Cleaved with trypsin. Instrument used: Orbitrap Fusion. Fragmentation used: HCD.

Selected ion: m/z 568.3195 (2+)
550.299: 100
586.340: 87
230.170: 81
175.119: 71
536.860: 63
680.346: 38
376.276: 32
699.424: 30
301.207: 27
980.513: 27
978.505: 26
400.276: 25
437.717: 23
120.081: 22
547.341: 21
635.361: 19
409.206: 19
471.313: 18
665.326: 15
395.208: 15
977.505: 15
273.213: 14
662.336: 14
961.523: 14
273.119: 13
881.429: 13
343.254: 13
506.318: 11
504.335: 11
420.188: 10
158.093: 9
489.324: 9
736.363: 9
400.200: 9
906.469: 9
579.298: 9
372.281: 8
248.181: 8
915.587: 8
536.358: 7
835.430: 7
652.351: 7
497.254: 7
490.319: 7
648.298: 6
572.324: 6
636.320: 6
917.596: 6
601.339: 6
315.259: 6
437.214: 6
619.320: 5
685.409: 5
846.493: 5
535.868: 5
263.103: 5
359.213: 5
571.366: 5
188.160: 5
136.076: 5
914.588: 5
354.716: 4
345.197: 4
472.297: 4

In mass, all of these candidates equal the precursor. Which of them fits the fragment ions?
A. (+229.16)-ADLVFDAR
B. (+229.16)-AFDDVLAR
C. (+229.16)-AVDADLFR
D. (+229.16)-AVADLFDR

D, (+229.16)-AVADLFDR. Matches (b and y ions) = 4 for A, 4 for B, 8 for C and 13 for D.

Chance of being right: 99%
Annotation: 175.12 y1, 437.21 y3, 550.30 y4, 665.33 y5, 736.36 y6, 835.43 y7, 301.21 b1, 400.28 b2, 471.31 b3, 586.34 b4, 699.42 b5, 846.49 b6, 961.52 b7, 158.09 y1-NH3, 273.12 y2-NH3, 420.19 y3-NH3, 648.30 y5-NH3, 273.21 a1, 372.28 a2, 263.10 internal FD, 120.08 imm. F, 230.17 tag ion